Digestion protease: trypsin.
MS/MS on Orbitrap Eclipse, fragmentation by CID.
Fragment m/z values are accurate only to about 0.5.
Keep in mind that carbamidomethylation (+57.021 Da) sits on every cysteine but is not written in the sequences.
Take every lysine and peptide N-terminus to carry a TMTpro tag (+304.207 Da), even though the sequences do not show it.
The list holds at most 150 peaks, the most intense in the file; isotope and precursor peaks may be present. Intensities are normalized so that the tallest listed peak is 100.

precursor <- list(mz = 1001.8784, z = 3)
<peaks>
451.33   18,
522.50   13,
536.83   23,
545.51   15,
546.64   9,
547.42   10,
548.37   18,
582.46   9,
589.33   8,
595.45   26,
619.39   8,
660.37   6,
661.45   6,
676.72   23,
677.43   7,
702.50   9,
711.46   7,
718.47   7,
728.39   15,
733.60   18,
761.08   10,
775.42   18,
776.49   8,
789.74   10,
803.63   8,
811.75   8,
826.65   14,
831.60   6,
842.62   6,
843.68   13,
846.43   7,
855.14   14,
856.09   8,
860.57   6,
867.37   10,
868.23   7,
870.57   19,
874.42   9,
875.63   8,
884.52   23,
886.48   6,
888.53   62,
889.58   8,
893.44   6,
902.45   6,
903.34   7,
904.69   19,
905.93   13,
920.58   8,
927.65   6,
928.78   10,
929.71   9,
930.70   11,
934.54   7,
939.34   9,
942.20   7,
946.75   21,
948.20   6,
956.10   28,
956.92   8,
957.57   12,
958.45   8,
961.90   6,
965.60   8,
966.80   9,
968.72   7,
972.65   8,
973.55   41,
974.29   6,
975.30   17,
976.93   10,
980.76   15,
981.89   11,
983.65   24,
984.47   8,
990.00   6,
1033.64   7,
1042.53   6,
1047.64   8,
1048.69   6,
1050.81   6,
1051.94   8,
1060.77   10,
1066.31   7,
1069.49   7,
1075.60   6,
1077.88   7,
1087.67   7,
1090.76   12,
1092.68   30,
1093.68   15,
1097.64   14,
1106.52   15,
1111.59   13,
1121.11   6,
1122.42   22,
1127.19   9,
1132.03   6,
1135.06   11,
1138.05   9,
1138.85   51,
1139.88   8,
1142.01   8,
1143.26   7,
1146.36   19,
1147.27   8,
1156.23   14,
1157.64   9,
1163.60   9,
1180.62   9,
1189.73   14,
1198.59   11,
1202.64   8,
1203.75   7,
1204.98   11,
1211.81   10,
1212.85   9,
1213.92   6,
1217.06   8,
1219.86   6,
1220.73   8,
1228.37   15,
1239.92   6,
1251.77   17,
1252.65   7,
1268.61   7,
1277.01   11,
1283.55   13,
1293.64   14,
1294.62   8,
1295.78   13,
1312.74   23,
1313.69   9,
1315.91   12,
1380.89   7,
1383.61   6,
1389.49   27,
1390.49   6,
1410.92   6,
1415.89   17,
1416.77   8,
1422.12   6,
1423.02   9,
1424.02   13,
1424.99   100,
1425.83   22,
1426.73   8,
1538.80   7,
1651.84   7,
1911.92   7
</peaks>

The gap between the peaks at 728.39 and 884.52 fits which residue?
Gap: 156.13 | Match: arginine (R) | Residue mass: 156.10

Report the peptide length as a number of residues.
It contains 24 residues.

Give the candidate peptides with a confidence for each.
NIGLSDSVVYLLINSQVRPEQFAH [99%]

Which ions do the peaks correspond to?
702.50  b4
711.46  y6-NH3
728.39  y6
826.65  y14++
884.52  y7
904.69  b6
957.57  y16++
965.60  y8-H2O
973.55  b7-H2O
983.65  y8
984.47  y8 iso1
1050.81  y18++
1060.77  b17++
1090.76  b8
1111.59  y9
1138.85  b18++
1189.73  b9
1198.59  y10
1251.77  b20++
1312.74  y11
1313.69  y11 iso1
1315.91  b21++
1389.49  b22++
1415.89  b23-H2O++
1424.99  b23++
1538.80  y13

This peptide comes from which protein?
Retinal-specific phospholipid-transporting ATPase ABCA4 (ABCA4, P78363), residues 170 to 193.

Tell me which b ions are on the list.
b4, b6, b8, b9, b17, b18, b20, b21, b22 and b23.